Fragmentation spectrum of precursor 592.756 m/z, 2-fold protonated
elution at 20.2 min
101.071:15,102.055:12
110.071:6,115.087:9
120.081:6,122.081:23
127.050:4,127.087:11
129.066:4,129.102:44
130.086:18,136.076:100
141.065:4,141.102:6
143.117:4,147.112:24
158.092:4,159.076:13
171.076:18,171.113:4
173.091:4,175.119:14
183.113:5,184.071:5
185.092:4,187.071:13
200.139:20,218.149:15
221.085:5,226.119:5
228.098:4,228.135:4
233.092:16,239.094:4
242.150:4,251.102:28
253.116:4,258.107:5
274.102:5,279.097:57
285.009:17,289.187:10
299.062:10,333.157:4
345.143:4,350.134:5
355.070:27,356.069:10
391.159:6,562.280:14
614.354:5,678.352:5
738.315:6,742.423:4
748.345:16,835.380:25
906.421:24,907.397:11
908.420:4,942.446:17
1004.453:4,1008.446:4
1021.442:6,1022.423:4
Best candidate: YDASGESADAAK
Confidence: confident, 99%
Other possibilities: none in contention
PTMs: none
Matched intensity: 58%
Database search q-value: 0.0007
Protein: Fructose-bisphosphate aldolase (D9Q98_002570, A0A9D4TTS5)
Residues: 358-369
Precursor neutral mass: 1183.497 Da
Explained peaks:
imm E: 102.055
y1-H2O: 129.102
y1-NH3: 130.086
imm Y: 136.076
int(AS-H2O): 141.065
y1: 147.112
int(AS): 159.076
int(DA): 187.071
y2-H2O: 200.139
y2: 218.149
a2: 251.102
int(ADA): 258.107
int(DAS): 274.102
b2: 279.097
y3: 289.187
int(ASGE): 345.143
b3: 350.134
y6: 562.280
y8: 748.345
y9: 835.380
y10: 906.421
y11: 1021.442

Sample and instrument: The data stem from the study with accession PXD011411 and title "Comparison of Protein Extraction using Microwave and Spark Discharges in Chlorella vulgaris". The biological source of the sample is Chlorella vulgaris. The study compares protein extraction from the green alga Chlorella vulgaris by classical microwave treatment and by a self-developed spark discharge (plasma), and looks at protein modifications to judge which method is gentler. Proteins were recovered from the supernatant and the pellet, processed either directly after treatment or after 2 h incubation on ice. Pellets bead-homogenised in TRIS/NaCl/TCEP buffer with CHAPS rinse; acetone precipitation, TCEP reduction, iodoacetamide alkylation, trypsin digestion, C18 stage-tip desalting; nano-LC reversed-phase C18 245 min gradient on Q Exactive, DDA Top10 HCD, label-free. Conditions of this sample: material: whole cells; treatment: spark discharge; extract: pellet; time: directly processed. Digestion enzyme: trypsin. The mass spectrometer used was Q Exactive, with HCD as the fragmentation method.